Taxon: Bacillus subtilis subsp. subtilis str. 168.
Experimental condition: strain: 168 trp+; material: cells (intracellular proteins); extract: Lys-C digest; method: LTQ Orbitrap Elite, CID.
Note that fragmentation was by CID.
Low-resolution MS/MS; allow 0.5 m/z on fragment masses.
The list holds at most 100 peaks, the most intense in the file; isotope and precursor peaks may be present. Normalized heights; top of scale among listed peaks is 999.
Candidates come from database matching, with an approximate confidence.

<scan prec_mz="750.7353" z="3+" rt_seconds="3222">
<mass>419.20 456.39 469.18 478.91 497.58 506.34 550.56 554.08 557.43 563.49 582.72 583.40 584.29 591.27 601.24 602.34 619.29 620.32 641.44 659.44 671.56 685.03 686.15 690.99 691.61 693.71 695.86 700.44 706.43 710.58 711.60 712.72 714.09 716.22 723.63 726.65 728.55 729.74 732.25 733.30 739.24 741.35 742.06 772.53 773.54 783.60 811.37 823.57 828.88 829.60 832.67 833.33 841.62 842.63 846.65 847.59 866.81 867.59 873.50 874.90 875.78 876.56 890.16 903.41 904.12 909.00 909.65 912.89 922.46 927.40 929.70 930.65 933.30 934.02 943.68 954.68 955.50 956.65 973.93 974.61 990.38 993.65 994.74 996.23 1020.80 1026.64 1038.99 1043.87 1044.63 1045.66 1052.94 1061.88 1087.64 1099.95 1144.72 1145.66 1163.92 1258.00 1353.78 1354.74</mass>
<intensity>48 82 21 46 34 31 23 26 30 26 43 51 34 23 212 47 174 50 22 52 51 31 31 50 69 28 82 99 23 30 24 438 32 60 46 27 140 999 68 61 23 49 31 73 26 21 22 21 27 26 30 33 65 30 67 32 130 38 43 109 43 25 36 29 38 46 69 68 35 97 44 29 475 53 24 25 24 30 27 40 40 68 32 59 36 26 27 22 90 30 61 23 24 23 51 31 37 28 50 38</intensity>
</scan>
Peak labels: 712.72: y19(3+), 993.65: y8, 873.50: b8, 994.74: y8 13C, 1087.64: b10
Candidate: DRAEASNETIGLFGLLRM(+15.99)LK (90%)
PTMs: oxidation on M18
Theoretical neutral mass: 2249.1838 Da
Precursor error: +0.1 ppm
Matched intensity: 9%
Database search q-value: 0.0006
From protein: Uncharacterized protein YjlC (yjlC, O34633)
Organism: Bacillus subtilis
Stretches of unproven order: R2-E8, T9-I10, G11-L12, F13-K20